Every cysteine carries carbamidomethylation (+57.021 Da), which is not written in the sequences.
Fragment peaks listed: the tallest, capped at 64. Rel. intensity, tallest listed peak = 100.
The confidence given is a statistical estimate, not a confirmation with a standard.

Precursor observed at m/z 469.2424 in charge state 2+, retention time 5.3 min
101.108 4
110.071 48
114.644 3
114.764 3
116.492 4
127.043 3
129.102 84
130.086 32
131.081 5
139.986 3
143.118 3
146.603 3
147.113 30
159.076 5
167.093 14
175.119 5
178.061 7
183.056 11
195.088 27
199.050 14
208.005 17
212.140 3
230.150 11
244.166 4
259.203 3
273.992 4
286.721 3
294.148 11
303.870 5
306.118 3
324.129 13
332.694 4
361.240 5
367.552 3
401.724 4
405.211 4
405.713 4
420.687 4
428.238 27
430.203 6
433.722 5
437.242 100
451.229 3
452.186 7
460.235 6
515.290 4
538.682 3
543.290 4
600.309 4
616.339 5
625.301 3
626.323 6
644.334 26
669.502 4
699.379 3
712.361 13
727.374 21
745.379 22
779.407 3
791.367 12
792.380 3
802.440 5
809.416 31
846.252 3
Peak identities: 101.108: imm. K | 129.102: y1-H2O | 130.086: y1-NH3 | 131.081: a2 | 147.113: y1 | 159.076: b2 | 230.150: y2-CH4SO | 294.148: y2 | 332.694: y5++ | 401.724: y7-CH4SO++ | 430.203: b4 | 433.722: y7++ | 437.242: parent-CH4SO++ | 460.235: parent-H2O++ | 515.290: a5 | 543.290: b5 | 616.339: a6 | 626.323: b6-H2O | 644.334: b6 | 727.374: b7-CH4SO | 779.407: y6 | 791.367: b7 | 802.440: y7-CH4SO
Top candidate: ASDRLTM(ox)K (secure, 99%)
Molecular formula: C37H68N12O14S | Precursor mass error: +0.4 ppm | Bonds covered: 7 of 7 | Protein's organism: Homo sapiens | Residues the ladder does not order: none

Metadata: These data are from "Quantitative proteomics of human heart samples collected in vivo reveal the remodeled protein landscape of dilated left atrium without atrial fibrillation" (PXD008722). The sample analysed here came from Homo sapiens. The sample was digested using trypsin. The fragmentation method was HCD, and the measurements were made on Q Exactive.